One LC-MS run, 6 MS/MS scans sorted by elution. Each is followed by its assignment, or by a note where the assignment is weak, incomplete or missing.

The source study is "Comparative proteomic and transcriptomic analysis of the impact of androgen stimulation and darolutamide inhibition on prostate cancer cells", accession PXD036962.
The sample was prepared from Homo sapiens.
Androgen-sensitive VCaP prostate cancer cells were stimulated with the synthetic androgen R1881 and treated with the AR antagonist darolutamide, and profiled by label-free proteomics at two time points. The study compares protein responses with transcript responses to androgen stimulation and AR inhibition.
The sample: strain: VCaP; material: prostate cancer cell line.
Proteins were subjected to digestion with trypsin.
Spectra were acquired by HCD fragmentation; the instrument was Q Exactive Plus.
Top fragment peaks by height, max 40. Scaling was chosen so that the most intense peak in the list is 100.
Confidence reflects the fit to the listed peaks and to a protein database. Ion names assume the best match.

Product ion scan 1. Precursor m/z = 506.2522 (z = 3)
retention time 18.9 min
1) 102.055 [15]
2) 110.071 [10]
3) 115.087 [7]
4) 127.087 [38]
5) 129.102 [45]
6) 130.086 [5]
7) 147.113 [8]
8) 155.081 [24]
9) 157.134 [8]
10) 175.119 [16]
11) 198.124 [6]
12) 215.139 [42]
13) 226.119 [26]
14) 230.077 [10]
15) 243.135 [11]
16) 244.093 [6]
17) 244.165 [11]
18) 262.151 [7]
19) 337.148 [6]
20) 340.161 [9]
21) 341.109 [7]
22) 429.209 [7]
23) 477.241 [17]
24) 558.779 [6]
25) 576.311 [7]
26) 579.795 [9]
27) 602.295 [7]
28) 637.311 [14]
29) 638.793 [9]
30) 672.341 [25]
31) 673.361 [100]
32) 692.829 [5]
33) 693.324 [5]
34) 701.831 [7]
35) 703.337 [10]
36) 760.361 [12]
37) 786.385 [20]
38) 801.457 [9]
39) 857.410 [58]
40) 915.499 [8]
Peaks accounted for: 129.102 = y1-H2O | 130.086 = y1-NH3 | 147.113 = y1 | 155.081 = b2-H2O | 244.165 = y2
Best hit: TASDFITKMDYPK 0.20 or TC[Carbamidomethyl]PSLSPTSPLNN[Deamidated]K 0.15 or TC[Carbamidomethyl]PSLSPTSPLN[Deamidated]NK 0.05 or another sequence or form 0.60

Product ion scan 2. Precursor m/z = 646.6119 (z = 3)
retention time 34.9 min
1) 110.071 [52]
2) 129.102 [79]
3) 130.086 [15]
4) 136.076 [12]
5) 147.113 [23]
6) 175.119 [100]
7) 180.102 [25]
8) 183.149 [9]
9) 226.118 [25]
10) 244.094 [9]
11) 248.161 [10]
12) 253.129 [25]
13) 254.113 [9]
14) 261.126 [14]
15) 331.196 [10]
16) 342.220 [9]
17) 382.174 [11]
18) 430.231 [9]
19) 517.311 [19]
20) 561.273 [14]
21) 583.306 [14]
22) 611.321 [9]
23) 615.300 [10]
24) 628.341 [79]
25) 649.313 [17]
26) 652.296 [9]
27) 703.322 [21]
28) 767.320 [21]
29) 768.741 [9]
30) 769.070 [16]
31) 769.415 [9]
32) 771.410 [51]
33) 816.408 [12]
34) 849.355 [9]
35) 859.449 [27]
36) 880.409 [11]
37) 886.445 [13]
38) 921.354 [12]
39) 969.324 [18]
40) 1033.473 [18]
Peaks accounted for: 110.071 = H immonium | 129.102 = y1-H2O | 130.086 = y1-NH3 | 136.076 = b2^2+ | 147.113 = y1 | 248.161 = y2 | 253.129 = b2-H2O | 254.113 = b2-NH3 | 331.196 = y3-CH4SO | 382.174 = b3-H2O | 652.296 = y6 | 703.322 = y7-CH4SO | 767.320 = y7 | 816.408 = y8-CH4SO | 880.409 = y8 | 921.354 = b7
Best hit: [Formyl]-NKEDQYDHLDAADM[Oxidation]TK 0.40 or another sequence or form 0.60

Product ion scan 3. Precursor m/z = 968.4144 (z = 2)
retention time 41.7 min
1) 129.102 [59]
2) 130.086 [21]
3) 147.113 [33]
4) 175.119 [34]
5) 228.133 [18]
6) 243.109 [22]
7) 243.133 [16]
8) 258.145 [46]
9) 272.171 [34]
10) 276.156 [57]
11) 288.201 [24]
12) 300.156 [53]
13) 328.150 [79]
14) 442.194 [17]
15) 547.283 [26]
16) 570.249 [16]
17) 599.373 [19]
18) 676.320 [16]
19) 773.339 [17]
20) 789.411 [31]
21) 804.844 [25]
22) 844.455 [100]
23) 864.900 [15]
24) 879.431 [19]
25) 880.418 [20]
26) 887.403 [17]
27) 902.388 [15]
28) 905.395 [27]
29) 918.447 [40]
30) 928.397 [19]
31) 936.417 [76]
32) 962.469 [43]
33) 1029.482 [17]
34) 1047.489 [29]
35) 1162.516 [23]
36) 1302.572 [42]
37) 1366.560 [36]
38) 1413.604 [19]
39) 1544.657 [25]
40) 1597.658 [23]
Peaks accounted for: 129.102 = y1-H2O | 130.086 = y1-NH3 | 147.113 = y1 | 228.133 = int(IN) | 243.109 = int(NQ) | 243.133 = int(EL) | 258.145 = y2-H2O | 276.156 = y2 | 300.156 = a3 | 328.150 = b3 | 442.194 = b4 | 547.283 = y4 | 570.249 = b5 | 676.320 = y5 | 773.339 = b13^2+ | 789.411 = y6 | 804.844 = y13^2+ | 918.447 = y7 | 936.417 = precursor-CH4SO^2+ | 1029.482 = y8-H2O | 1047.489 = y8 | 1162.516 = y9 | 1302.572 = y11-CH4SO | 1366.560 = y11
Best hit: [Formyl]-DAINQGM[Oxidation]DEELERDEK 0.90

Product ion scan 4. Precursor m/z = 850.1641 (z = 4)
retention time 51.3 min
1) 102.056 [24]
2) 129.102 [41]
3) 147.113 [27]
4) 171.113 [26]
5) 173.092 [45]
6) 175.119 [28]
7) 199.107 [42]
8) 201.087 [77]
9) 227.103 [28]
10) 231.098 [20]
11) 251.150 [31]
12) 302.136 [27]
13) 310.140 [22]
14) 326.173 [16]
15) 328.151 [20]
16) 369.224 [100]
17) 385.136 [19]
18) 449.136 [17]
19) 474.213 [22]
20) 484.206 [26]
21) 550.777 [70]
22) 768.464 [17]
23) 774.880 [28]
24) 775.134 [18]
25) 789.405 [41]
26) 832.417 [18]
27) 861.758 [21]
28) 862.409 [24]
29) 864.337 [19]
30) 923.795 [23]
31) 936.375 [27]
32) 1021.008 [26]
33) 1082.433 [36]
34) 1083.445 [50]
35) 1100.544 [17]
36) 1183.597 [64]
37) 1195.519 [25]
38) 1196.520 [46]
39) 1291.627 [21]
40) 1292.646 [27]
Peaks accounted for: 102.056 = E immonium | 173.092 = a2 | 175.119 = y1 | 201.087 = b2 | 302.136 = b3 | 310.140 = int(ETP-H2O) | 326.173 = int(PEV) | 328.151 = int(ETP) | 369.224 = y3 | 789.405 = y20^3+ | 832.417 = y21^3+ | 862.409 = y14-NH3^2+ | 1021.008 = y17^2+ | 1183.597 = y20^2+ | 1291.627 = y22^2+
Best hit: AETPTESVSEPEVATKQELQEEEEQTKPPR isolated at M+1 0.90

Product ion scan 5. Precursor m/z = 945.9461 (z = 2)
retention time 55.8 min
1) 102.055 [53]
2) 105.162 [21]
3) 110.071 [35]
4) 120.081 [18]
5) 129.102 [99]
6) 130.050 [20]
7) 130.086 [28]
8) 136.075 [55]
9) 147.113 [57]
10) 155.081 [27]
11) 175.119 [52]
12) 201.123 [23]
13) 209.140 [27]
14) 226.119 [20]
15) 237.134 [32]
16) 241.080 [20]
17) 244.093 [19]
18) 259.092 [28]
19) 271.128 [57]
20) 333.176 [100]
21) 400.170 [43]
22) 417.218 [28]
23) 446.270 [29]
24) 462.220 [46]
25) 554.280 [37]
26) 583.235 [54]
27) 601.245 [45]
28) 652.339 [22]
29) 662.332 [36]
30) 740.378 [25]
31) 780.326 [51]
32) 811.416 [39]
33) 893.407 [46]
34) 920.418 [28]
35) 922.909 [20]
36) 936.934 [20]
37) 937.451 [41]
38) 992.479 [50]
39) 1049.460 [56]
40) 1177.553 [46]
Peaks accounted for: 102.055 = E immonium | 129.102 = y1-H2O | 130.086 = y1-NH3 | 147.113 = y1 | 271.128 = b2 | 333.176 = y3 | 400.170 = b3 | 462.220 = y4 | 583.235 = b5-H2O | 601.245 = b5 | 662.332 = y6 | 920.418 = y8 | 936.934 = precursor-H2O^2+ | 1049.460 = y9 | 1177.553 = y10
Best hit: [Formyl]-IEENSLKEEESIEGEK 0.90

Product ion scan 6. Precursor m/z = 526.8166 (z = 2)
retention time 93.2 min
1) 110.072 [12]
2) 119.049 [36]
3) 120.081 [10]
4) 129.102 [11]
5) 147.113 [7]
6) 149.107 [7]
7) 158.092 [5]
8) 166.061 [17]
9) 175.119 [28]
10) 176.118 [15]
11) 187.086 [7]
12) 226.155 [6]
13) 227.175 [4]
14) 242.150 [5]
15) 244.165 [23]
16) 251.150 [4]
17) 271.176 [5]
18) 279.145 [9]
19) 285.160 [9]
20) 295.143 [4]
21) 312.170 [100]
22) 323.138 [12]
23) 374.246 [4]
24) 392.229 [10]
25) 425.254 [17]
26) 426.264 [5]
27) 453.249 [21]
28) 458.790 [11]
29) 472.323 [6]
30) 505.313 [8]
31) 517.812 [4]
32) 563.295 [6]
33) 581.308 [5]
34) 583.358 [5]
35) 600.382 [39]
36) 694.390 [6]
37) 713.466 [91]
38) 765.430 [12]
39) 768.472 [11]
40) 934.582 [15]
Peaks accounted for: 158.092 = y1-NH3 | 175.119 = y1 | 271.176 = y2-NH3 | 472.323 = y4 | 517.812 = precursor-H2O^2+ | 563.295 = b5-H2O | 581.308 = b5 | 694.390 = b6 | 765.430 = b7
Best hit: [Formyl]-RTPTPLALR 0.20 or RTPT[Formyl]PLALR 0.10 or RT[Formyl]PTPLALR 0.10 or another sequence or form 0.60
The site of the modification is ambiguous.